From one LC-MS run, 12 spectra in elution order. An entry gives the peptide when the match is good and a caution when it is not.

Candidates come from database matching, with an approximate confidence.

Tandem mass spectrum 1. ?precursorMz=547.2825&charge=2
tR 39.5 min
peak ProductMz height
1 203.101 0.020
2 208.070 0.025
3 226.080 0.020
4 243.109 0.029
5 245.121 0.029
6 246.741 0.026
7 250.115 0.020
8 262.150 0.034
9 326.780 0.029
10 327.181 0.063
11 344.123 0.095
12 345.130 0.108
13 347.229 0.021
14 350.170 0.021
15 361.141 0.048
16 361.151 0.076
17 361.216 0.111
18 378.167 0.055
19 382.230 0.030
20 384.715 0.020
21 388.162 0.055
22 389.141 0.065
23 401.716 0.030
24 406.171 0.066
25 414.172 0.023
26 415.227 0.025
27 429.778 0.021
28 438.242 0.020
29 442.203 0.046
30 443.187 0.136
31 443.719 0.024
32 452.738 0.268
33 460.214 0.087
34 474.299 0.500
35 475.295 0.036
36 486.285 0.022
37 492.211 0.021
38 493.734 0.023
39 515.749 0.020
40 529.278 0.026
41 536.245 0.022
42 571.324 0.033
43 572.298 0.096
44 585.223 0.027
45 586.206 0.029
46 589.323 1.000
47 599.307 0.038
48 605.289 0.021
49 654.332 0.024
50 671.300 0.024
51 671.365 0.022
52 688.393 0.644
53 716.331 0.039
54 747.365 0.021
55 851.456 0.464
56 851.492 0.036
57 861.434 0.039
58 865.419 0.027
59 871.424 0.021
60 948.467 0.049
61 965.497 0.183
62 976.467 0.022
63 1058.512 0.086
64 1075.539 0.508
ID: QNYVDLVSR, probability 0.99
Elemental formula: C47H76N14O16; Precursor mass error: -5.4 ppm
Assignments: 226.080: b2-NH3, 243.109: b2, 245.121: y2-NH3, 262.150: y2, 361.216: y3, 388.162: b3-H2O, 389.141: b3-NH3, 406.171: b3, 474.299: y4, 572.298: y5-NH3, 589.323: y5, 671.365: y6-NH3, 688.393: y6, 851.456: y7, 948.467: y8-NH3, 965.497: y8

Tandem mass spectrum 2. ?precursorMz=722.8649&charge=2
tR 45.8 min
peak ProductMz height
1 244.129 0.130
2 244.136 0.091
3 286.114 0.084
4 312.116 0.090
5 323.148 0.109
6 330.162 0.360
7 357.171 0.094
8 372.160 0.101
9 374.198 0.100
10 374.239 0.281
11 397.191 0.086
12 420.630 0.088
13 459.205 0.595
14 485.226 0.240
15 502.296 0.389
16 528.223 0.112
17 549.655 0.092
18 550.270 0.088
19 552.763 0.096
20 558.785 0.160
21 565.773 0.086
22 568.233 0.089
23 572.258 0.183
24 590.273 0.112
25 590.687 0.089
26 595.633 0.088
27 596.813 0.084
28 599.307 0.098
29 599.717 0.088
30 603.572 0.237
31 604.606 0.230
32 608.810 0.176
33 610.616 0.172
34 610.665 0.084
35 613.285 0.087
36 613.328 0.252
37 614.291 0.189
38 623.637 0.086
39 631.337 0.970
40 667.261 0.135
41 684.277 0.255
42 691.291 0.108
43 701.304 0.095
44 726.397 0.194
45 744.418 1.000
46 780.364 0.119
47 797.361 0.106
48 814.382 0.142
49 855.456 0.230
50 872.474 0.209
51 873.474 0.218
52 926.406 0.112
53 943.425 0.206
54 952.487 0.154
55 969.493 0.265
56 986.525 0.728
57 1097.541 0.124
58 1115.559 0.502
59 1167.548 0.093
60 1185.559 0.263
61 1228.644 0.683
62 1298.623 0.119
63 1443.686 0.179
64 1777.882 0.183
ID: SELENQIEQLNK, probability 0.99
Elemental formula: C60H101N17O24; Precursor mass error: -3.7 ppm
Assignments: 244.129: y2-NH3, 330.162: b3, 357.171: internal-LEN, 374.239: y3, 459.205: b4, 502.296: y4, 613.328: y5-H2O, 631.337: y5, 684.277: b6-NH3, 701.304: b6, 726.397: y6-H2O, 744.418: y6, 797.361: b7-NH3, 814.382: b7, 855.456: y7-NH3, 872.474: y7, 873.474: y7 iso1, 926.406: b8-NH3, 943.425: b8, 969.493: y8-NH3, 986.525: y8, 1097.541: y9-H2O, 1115.559: y9, 1167.548: b10-NH3, 1228.644: y10, 1298.623: b11

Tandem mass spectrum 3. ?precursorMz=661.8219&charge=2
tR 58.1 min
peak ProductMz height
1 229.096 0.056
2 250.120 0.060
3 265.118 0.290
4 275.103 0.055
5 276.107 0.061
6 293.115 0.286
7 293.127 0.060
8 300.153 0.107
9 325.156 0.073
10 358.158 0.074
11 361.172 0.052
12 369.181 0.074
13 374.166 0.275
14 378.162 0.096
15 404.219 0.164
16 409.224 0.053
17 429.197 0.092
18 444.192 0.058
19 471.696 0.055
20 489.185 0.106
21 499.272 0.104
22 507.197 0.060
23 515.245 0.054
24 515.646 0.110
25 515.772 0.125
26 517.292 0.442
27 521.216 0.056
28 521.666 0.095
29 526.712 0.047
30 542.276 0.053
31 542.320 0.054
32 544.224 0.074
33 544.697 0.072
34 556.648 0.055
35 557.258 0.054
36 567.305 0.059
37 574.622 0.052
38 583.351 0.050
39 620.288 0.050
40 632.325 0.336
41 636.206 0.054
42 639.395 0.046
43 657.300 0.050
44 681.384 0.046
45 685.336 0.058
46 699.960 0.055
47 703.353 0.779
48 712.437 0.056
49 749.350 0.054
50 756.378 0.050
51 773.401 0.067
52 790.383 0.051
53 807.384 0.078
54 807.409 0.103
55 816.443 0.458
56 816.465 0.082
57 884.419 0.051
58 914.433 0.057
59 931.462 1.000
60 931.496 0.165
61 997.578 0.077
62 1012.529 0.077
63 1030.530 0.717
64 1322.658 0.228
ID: EYVDLADLEQK, probability 0.99
Elemental formula: C58H91N13O22; Precursor mass error: -8.2 ppm
Assignments: 265.118: a2, 275.103: b2-H2O, 293.115: b2, 300.153: internal-DLA, 358.158: internal-DLE, 374.166: b3-H2O, 378.162: internal-YVD, 404.219: y3, 429.197: internal-ADLE, 489.185: b4-H2O, 507.197: b4, 515.772: y9++, 517.292: y4, 620.288: b5, 632.325: y5, 685.336: y6-H2O, 703.353: y6, 816.443: y7, 914.433: y8-NH3, 931.462: y8, 1012.529: y9-H2O, 1030.530: y9

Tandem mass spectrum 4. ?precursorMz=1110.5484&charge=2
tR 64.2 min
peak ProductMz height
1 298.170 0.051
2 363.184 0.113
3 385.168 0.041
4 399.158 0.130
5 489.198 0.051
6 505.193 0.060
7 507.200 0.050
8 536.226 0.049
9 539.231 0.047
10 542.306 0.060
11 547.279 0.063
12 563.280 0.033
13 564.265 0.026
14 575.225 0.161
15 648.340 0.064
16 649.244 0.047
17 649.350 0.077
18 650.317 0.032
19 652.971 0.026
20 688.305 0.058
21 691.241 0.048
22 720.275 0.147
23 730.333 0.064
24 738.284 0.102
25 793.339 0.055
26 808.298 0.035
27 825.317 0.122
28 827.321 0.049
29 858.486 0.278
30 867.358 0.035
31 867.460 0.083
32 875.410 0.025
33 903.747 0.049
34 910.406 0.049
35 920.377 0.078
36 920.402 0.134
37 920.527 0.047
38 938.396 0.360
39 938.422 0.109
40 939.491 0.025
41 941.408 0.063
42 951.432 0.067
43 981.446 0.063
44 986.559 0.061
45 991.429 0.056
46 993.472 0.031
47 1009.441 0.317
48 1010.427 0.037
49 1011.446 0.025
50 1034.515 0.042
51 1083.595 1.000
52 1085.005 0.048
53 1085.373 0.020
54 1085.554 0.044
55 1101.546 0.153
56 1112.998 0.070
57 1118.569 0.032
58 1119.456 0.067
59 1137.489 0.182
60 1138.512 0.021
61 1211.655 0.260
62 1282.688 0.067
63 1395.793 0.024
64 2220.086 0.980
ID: ASEEASYSLAQPQPLSVVSEK, probability 0.90
Elemental formula: C96H154N24O36; Precursor mass error: -6.1 ppm
Assignments: 363.184: y3, 542.306: y10++, 575.225: b6, 648.340: y6, 720.275: b7-H2O, 738.284: b7, 825.317: b8, 858.486: y8, 910.406: a9, 920.402: b9-H2O, 938.396: b9, 981.446: a10, 986.559: y9, 991.429: b10-H2O, 1009.441: b10, 1083.595: y10, 1101.546: prec-H2O++, 1137.489: b11, 1211.655: y11, 1282.688: y12, 1395.793: y13, 2220.086: prec

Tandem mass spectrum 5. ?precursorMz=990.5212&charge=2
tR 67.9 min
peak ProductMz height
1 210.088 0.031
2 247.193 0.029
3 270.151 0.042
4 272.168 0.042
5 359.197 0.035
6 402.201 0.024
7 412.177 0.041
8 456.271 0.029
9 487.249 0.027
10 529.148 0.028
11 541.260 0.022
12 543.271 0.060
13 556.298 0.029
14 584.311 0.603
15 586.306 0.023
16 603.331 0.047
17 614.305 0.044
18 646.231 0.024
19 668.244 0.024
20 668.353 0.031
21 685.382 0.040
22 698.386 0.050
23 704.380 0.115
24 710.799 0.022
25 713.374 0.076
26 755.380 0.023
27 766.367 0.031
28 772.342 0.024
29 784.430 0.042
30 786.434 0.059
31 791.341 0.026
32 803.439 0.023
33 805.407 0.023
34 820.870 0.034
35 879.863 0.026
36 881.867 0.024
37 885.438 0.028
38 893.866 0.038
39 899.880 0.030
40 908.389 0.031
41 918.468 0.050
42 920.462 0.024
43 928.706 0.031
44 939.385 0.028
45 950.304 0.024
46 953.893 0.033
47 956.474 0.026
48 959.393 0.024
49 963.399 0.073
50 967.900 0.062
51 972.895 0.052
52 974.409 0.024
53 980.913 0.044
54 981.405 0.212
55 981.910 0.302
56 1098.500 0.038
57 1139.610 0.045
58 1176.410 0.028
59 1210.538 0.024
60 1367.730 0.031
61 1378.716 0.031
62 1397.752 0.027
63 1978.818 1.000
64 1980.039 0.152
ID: GDSVALAVQNQLSIPQSPR, probability 0.90
Elemental formula: C84H142N26O29; Precursor mass error: -8.0 ppm
Assignments: 272.168: y2, 359.197: y3, 412.177: b5-H2O, 487.249: y4, 543.271: b6, 584.311: y5, 614.305: b7, 685.382: a8, 713.374: b8, 784.430: y7, 1139.610: y10, 1378.716: b14-H2O, 1980.039: prec

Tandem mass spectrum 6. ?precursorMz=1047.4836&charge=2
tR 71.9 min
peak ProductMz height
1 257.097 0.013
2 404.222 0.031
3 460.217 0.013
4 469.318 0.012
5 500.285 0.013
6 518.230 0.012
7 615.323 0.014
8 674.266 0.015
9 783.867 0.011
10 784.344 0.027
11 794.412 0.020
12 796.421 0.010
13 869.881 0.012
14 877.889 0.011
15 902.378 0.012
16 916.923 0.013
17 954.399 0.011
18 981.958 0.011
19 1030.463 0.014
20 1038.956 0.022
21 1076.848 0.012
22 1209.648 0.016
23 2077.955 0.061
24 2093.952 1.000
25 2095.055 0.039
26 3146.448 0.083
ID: DILWSGDDGGFHYNITQR, probability 0.60
Assignments: 404.222: y3, 500.285: y4-NH3, 615.323: b5, 794.412: y6, 902.378: b8, 1038.956: prec-NH3++

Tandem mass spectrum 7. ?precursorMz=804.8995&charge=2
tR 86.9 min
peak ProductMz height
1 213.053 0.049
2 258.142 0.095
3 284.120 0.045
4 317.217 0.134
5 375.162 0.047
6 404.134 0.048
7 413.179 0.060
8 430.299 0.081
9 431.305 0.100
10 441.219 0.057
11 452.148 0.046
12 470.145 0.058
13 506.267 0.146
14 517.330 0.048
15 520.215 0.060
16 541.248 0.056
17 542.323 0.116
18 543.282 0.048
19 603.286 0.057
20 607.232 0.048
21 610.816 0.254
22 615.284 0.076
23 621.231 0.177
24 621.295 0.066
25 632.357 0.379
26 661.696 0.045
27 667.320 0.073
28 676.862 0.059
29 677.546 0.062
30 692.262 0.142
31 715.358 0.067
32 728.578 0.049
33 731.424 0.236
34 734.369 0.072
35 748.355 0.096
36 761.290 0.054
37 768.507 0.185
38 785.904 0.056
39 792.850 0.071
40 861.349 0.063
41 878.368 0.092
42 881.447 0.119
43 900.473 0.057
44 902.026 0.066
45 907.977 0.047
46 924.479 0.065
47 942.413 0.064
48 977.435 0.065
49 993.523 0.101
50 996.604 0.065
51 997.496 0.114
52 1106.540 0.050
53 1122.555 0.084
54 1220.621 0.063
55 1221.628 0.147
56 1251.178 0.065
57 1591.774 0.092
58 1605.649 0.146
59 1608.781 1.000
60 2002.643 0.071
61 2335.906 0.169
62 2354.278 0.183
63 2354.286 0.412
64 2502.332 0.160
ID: GISMPELFLDPAYR, probability 0.90
Elemental formula: C74H113N17O21S; Precursor mass error: -10.8 ppm
Assignments: 258.142: b3, 441.219: y7++, 506.267: y4, 603.286: y5-H2O, 610.816: y10++, 615.284: b6, 621.295: y5, 667.320: y11-H2O++, 734.369: y6, 881.447: y7, 1106.540: y9-NH3, 1220.621: y10

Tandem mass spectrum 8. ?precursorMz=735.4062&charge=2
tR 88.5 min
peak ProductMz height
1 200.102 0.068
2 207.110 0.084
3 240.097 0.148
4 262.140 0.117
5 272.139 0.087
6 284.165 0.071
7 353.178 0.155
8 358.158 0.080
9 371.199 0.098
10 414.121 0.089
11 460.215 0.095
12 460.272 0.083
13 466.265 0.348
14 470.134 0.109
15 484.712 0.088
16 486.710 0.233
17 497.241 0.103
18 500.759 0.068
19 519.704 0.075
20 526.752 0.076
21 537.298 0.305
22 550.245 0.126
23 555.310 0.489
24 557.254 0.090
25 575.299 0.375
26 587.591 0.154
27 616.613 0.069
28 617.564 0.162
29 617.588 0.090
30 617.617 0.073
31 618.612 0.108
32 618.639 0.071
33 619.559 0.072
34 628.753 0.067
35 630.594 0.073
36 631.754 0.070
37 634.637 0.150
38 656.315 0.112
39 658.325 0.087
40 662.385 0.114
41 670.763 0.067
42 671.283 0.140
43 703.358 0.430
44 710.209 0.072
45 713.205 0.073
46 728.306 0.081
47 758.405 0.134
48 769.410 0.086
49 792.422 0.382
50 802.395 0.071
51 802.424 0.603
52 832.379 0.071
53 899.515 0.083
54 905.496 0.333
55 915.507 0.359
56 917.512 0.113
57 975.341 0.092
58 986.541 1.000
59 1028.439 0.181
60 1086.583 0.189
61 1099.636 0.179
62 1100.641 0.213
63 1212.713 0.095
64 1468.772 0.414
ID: EQLLALVQDVVDK, probability 0.99
Elemental formula: C65H112N16O22; Precursor mass error: -10.8 ppm
Assignments: 240.097: b2-H2O, 262.140: y2, 353.178: b3-H2O, 460.272: y4, 466.265: b4-H2O, 537.298: b5-H2O, 555.310: b5, 575.299: y5, 662.385: y12-NH3++, 703.358: y6, 802.424: y7, 915.507: y8, 986.541: y9, 1099.636: y10, 1100.641: y10 iso1, 1212.713: y11

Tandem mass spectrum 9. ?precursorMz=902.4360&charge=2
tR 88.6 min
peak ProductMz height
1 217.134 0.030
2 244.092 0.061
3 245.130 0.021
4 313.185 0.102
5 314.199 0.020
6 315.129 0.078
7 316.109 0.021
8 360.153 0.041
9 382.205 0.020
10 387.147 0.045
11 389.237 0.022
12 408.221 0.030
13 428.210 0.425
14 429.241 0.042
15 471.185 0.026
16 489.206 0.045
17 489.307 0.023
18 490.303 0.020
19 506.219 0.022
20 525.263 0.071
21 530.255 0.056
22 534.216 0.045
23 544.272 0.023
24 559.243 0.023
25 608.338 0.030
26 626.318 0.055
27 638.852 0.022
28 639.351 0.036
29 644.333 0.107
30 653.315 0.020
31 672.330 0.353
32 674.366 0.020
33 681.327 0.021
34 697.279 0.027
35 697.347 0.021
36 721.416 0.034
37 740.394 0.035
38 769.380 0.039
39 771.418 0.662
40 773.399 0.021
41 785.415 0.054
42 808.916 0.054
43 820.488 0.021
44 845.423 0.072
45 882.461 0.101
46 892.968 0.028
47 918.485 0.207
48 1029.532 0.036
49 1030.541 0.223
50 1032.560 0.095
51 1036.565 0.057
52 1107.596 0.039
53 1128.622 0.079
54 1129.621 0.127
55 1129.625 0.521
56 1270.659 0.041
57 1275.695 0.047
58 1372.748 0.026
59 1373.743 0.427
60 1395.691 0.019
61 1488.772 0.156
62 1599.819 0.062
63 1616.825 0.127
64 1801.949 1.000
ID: DAEAFYASEVLSINFK, probability 0.90
Elemental formula: C83H122N18O27; Precursor mass error: -8.4 ppm
Assignments: 316.109: b3, 387.147: b4, 408.221: y3, 506.219: a5, 534.216: b5, 608.338: y5, 697.279: b6, 721.416: y6, 820.488: y7, 1036.565: y9, 1107.596: y10, 1270.659: y11, 1488.772: y13, 1599.819: y14-H2O

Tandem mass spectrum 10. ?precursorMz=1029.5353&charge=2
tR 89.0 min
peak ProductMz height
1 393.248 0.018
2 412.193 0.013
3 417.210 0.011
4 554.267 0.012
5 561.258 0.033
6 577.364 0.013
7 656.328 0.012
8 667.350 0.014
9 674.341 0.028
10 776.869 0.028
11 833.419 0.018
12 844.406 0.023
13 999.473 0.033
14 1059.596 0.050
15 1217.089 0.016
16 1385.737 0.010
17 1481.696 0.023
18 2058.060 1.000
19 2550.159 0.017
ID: GGLFADITSHPWQAAIFVK, probability 0.90
Elemental formula: C98H144N24O25; Precursor mass error: -8.5 ppm
Assignments: 393.248: y3, 412.193: internal-PWQ, 554.267: internal-PWQAA, 561.258: b6, 577.364: y5, 656.328: b7-H2O, 667.350: internal-PWQAAI, 674.341: b7, 776.869: b15++, 833.419: b16++, 844.406: b9-H2O, 999.473: b10, 1059.596: y9, 1481.696: b14, 2058.060: prec

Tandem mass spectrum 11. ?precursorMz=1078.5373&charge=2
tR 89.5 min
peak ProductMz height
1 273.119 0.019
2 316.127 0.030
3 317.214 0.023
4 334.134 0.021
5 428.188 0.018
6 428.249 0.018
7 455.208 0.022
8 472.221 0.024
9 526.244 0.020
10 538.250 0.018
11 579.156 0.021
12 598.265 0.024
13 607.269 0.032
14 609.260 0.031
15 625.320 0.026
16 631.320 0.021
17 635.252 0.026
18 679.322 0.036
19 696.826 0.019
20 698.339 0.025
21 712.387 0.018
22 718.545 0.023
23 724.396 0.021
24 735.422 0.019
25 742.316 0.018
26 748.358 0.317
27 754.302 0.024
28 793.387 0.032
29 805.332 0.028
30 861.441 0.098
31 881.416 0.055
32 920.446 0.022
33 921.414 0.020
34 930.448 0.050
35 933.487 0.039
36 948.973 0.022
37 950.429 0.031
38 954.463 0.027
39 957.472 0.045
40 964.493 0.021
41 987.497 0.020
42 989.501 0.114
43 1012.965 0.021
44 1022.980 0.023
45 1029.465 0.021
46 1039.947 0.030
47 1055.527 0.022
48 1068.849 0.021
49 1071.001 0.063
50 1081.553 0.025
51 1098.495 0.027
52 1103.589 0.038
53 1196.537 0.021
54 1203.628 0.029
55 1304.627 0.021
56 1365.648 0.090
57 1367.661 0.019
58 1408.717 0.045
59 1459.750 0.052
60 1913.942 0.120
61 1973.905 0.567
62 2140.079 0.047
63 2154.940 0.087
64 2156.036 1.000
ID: ELPEEVQQTLGALPDDFVR, probability 0.90
Elemental formula: C95H150N24O33; Precursor mass error: -9.1 ppm
Assignments: 455.208: internal-PEEV, 598.265: b5, 679.322: b6-H2O, 748.358: y6, 861.441: y7, 948.973: y17-NH3++, 957.472: y17++, 989.501: y9, 1203.628: y11, 1408.717: b13, 1459.750: y13, 1913.942: y17

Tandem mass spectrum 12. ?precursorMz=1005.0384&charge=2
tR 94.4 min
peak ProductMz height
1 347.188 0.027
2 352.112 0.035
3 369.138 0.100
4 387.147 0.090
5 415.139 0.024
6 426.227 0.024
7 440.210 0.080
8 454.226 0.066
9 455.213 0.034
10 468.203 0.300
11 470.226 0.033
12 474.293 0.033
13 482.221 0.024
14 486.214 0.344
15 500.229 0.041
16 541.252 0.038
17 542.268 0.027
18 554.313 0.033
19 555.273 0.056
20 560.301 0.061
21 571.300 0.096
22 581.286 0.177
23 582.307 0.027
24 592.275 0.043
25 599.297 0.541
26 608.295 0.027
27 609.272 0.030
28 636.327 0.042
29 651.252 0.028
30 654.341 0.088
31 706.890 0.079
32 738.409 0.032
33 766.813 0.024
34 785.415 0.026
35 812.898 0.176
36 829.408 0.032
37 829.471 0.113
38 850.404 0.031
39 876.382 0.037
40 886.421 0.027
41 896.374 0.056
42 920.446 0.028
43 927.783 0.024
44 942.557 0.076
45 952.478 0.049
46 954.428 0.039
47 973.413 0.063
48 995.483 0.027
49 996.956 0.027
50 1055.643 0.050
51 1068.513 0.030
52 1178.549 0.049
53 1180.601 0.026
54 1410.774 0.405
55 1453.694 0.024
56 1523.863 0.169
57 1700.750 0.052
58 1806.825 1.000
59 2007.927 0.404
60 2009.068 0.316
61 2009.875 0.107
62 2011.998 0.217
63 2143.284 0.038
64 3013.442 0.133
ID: EQEVLPEEILNQLEVVK, probability 0.90
Elemental formula: C89H149N21O31; Precursor mass error: -5.3 ppm
Assignments: 369.138: b3-H2O, 387.147: b3, 468.203: b4-H2O, 474.293: y4, 486.214: b4, 571.300: a5, 581.286: b5-H2O, 582.307: internal-PEEIL, 599.297: b5, 829.471: y7, 942.557: y8, 954.428: b8, 1055.643: y9, 1180.601: b10, 1410.774: y12, 1523.863: y13, 2009.068: prec

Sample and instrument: Sample organism: Bos taurus. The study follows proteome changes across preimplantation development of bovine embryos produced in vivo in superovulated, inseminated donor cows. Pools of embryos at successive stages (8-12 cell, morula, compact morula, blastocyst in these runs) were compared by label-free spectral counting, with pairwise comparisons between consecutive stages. Embryo pools lysed, reduced, alkylated and Trypsin/LysC digested with PreOmics iST kit; one embryo-equivalent (~300 ng) on Aurora C18 nanoLC column, 120 min gradient, timsTOF Pro DDA-PASEF; spectral counting quantification. Recorded for this sample: strain: Holstein (donor dams); material: pooled embryos; setting: developed in vivo; time: 8-12 cell stage. Proteins were subjected to digestion with trypsin. Data were collected on timsTOF Pro.